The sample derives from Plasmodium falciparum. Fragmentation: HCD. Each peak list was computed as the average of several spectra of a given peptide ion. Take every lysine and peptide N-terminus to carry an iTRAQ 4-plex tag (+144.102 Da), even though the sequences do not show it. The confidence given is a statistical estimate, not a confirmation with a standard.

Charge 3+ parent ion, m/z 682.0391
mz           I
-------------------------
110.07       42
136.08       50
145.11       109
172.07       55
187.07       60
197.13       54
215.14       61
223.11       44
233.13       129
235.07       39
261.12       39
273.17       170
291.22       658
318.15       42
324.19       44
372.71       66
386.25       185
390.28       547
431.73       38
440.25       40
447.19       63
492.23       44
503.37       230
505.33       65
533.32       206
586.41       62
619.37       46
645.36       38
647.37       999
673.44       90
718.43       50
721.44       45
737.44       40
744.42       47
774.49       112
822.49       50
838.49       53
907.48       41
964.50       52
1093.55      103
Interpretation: QLFNPYGEITSM[Oxidation]IVK
Estimated confidence: 99%
Lower-ranked matches: -
Mods: oxidation on M12
Calculated mass: 2043.0954 Da
Bonds covered: 13 of 14
Fragment matches: 291.22 y1; 390.28 y2; 503.37 y3; 737.44 y5; 838.49 y6; 273.17 b1; 386.25 b2; 533.32 b3; 647.37 b4; 744.42 b5; 907.48 b6; 964.50 b7; 1093.55 b8; 586.41 y4-CH4SO; 673.44 y5-CH4SO; 774.49 y6-CH4SO; 505.33 a3; 619.37 a4; 187.07 GE internal; 197.13 IT-H2O internal; 215.14 IT internal; 233.13 PY-CO internal; 235.07 SM[Oxidation] internal; 261.12 PY internal; 318.15 PYG internal; 447.19 PYGE internal; 136.08 immonium Y; 145.11 intact tag